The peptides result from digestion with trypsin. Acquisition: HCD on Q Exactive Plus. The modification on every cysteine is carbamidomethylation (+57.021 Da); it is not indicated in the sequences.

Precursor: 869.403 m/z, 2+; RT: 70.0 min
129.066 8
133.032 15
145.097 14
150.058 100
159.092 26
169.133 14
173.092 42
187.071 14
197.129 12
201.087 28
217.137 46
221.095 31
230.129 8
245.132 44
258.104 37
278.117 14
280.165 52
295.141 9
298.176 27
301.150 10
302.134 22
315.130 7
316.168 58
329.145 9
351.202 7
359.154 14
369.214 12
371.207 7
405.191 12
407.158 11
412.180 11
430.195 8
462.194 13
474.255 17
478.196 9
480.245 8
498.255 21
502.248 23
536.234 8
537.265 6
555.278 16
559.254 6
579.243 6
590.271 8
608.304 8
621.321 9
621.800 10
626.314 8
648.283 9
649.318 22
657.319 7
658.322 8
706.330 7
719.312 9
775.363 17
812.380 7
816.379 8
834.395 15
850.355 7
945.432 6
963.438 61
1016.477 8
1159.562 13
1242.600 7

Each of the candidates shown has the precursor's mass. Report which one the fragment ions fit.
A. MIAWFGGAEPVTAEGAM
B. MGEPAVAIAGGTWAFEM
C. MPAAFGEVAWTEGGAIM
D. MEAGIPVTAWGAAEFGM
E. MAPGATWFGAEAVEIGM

Option A. In terms of matched b and y ions, the counts are 15 for A, 1 for B, 1 for C, 1 for D and 1 for E.

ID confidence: very high, 99%
Assignments: int GA = 129.066; int TA-28 = 145.097; y1 = 150.058; immonium W = 159.092; int PV-28 = 169.133; int TA = 173.092; int EG = 187.071; int PV = 197.129; int AE = 201.087; a2 = 217.137; y2 = 221.095; b2 = 245.132; y3 = 278.117; int PVT-18 = 280.165; int PVT = 298.176; int TAE = 302.134; int GGAE = 315.130; b3 = 316.168; int AEGA = 329.145; int TAEG = 359.154; int PVTA = 369.214; int IAW = 371.207; int AWF = 405.191; y4 = 407.158; a4 = 474.255; y5 = 478.196; int PVTAE = 498.255; b4 = 502.248; int PVTAEG = 555.278; y6 = 579.243; a5 = 621.321; b5 = 649.318; b6 = 706.330; y8 = 775.363; b8-18 = 816.379; b8 = 834.395; b9-18 = 945.432; b9 = 963.438; b11 = 1159.562; b12-18 = 1242.600